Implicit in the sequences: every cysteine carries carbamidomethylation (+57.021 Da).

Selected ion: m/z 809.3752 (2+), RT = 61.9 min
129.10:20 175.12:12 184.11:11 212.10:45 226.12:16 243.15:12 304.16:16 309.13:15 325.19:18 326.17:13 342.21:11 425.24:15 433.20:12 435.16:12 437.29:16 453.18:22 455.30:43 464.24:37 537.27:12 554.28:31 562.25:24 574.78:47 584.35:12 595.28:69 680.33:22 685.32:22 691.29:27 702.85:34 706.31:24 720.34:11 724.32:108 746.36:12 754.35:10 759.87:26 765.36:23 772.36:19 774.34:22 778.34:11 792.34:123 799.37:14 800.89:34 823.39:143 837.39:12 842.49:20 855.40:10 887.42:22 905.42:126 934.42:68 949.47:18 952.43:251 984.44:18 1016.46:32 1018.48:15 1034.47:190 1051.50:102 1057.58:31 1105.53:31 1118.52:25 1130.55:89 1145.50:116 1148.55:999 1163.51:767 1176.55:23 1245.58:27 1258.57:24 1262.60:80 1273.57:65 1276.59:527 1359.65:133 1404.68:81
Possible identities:
1) GSNPNPVEVEMSTEK [0.99]
PTMs: none
Calculated mass: 1616.7352 Da
Mass error: +0.4 ppm
Bond coverage: 9 of 14
Order not shown by the fragments: G1-N3, S12-K15
Annotation: y4+ = 464.24 | y5+ = 595.28 | y6+ = 724.32 | y7+ = 823.39 | y8+ = 952.43 | y9+ = 1051.50 | y10+ = 1148.55 | y10++ = 574.78 | y11+ = 1262.60 | y12+ = 1359.65 | y12++ = 680.33 | y1-H2O+ = 129.10 | y6-H2O+ = 706.31 | y8-H2O+ = 934.42 | y9-NH3+ = 1034.47 | y10-H2O+ = 1130.55 | y11-NH3+ = 1245.58 | b5-NH3+ = 453.18 | b8-NH3+ = 778.34 | int. NP-CO = 184.11 | int. NP = 212.10 | int. PVE = 326.17 | int. PVEV = 425.24 | int. PNPVE = 537.27 | int. PVEVE = 554.28

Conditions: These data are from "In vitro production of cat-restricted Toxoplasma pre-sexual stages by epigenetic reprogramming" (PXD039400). The study's record names Homo sapiens and Toxoplasma gondii RH. Cleavage enzyme: trypsin. The mass spectrometer was Q Exactive HF.